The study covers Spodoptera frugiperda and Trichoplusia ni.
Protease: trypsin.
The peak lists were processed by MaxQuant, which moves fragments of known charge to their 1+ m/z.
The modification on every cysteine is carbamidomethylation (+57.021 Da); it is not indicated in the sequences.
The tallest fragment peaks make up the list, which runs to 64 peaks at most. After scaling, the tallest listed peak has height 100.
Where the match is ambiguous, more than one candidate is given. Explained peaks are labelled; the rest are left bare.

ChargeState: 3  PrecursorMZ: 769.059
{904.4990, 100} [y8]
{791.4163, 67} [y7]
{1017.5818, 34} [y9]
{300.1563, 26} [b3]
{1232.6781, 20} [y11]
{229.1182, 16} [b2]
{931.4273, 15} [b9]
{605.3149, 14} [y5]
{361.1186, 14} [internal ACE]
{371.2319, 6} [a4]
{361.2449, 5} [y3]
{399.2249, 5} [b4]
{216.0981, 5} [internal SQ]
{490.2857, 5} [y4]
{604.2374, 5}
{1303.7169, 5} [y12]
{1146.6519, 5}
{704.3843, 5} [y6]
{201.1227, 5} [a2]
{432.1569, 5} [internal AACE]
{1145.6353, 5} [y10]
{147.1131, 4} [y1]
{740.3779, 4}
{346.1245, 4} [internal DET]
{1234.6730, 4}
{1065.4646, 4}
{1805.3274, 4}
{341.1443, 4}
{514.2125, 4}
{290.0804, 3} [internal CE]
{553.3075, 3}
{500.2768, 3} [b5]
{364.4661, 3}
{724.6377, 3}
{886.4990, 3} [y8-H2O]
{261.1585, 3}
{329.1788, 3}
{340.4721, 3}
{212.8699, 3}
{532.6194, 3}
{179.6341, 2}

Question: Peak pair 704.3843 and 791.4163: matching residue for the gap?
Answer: The residue mass of serine (S) is 87.0320, which matches the gap of 87.0320.

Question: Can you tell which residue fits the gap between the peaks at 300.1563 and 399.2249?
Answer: Taking the difference yields 99.0686, in agreement with valine (V), residue mass 99.0684.

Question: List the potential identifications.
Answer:
1. IN(+0.98)AVTAACEAASQILSVDETIK [almost certain]

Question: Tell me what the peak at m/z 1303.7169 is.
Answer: m/z 1303.7169 is y12: the last 12 residues (ASQILSVDETIK), charge 1+.

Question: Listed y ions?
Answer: y1, y3, y4, y5, y6, y7, y8, y9, y10, y11 and y12.